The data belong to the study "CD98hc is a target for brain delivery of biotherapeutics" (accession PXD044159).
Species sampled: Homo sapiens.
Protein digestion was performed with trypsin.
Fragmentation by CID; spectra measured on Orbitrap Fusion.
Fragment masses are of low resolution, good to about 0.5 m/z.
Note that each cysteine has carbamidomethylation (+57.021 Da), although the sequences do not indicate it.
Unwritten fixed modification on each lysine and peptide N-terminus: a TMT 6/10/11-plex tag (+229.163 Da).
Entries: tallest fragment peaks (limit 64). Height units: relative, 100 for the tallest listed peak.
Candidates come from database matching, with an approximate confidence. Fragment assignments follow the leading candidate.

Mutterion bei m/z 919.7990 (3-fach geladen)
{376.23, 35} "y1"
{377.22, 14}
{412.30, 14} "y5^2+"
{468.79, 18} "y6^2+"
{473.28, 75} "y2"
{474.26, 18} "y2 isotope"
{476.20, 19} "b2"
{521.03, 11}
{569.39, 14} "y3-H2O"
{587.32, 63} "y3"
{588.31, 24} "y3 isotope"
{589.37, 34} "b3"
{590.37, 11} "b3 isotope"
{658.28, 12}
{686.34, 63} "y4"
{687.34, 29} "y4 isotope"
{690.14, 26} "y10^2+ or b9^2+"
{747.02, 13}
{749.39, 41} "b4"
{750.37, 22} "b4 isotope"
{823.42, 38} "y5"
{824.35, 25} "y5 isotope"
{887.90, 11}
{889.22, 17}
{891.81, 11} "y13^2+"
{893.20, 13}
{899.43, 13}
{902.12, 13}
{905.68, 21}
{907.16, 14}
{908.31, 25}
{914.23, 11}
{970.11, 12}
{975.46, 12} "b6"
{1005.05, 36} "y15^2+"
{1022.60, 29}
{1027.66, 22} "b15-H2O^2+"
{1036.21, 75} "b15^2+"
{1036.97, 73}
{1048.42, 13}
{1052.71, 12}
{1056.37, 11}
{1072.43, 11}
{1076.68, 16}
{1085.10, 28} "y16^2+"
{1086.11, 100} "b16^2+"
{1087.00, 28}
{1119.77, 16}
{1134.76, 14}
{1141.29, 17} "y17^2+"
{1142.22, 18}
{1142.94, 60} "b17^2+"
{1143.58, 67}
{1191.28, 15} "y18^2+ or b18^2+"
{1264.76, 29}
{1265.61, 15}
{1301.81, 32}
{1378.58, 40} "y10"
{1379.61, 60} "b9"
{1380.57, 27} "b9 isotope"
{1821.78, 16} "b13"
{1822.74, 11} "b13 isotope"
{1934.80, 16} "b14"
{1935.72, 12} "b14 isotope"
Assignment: FVLCPECEN[Deamidated]PETDLHVNPK - 75%